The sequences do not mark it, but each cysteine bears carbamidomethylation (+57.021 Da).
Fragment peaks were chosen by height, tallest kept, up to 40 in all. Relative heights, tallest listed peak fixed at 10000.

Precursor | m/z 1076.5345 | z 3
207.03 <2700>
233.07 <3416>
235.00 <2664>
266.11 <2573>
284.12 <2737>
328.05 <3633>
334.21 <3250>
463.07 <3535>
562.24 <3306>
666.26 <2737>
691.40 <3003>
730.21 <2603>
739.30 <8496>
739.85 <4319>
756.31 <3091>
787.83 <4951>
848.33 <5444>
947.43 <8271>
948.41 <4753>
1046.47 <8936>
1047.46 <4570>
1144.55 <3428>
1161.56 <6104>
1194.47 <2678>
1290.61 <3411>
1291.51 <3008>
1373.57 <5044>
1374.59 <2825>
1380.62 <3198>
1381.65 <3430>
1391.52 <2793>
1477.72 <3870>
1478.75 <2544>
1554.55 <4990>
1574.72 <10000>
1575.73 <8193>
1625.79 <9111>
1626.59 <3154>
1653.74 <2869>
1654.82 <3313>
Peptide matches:
  RPCFSSLVVDETYVPPPFSDDKFIFHK [highly likely]
Elemental formula: C151H219N35O42S; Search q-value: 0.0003; Neutral mass: 3226.582 Da; Stretches of unproven order: R1-L7, V9-D10, E11-T12, P17-K22, F23-F25, H26-K27
Explained peaks:
* 1574.72 = y13
* 1046.47 = b9 or b18++
* 739.30 = y12++
* 947.43 = b8
* 1575.73 = y13 13C
* 1161.56 = b10
* 848.33 = b7
* 1373.57 = b12-H2O
* 1554.55 = b13
* 787.83 = y13++
* 948.41 = b8 13C
* 1477.72 = y12
* 1381.65 = y11 13C
* 1290.61 = y22++ or b11
* 1654.82 = b14 13C
* 1380.62 = y11
* 691.40 = y5
* 1653.74 = b14
* 1391.52 = b12
* 284.12 = y2
* 266.11 = y2-H2O
* 1478.75 = y12 13C

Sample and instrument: The peptides come from proteins digested with trypsin. Method used for fragmentation: HCD. Fragment masses are of low resolution, good to about 0.5 m/z.